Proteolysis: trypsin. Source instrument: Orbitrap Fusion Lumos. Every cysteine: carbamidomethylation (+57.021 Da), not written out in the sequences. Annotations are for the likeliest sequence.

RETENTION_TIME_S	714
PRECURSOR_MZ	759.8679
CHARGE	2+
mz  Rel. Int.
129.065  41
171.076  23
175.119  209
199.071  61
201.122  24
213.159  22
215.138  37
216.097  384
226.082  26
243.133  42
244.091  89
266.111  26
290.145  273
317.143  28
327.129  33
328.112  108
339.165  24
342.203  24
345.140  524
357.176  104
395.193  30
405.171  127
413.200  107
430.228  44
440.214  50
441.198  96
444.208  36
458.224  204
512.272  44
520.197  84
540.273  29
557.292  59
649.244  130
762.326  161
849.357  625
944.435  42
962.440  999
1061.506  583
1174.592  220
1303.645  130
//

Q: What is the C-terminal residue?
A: Arginine, i.e. R.

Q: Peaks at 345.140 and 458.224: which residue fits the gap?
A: Gap 113.084: leucine or isoleucine (L/I), residue mass 113.084.

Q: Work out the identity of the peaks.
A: y1 at 175.119; y2 at 290.145; y3 at 405.171; y4 at 520.197; y5 at 649.244; y6 at 762.326; y7 at 849.357; y8 at 962.440; y9 at 1061.506; y10 at 1174.592; y11 at 1303.645; b2 at 216.097; b3 at 345.140; b4 at 458.224; b5 at 557.292; y8-H2O at 944.435; b2-NH3 at 199.071; b3-H2O at 327.129; b3-NH3 at 328.112; b4-H2O at 440.214; b4-NH3 at 441.198; a3 at 317.143; a4 at 430.228; internal LS at 201.122; internal LV at 213.159; internal EL-CO at 215.138; internal NE-H2O at 226.082; internal EL at 243.133; internal NE at 244.091; internal NEL-H2O at 339.165; internal ELV at 342.203; internal NEL at 357.176

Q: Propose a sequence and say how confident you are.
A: TNELVLSLEDDDR, firm

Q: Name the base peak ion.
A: m/z 962.440 is assigned as y8, that is, the last 8 residues (LSLEDDDR), charge 1+.

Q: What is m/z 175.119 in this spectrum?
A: Identity of m/z 175.119: y1 - the last residue (R), charge 1+.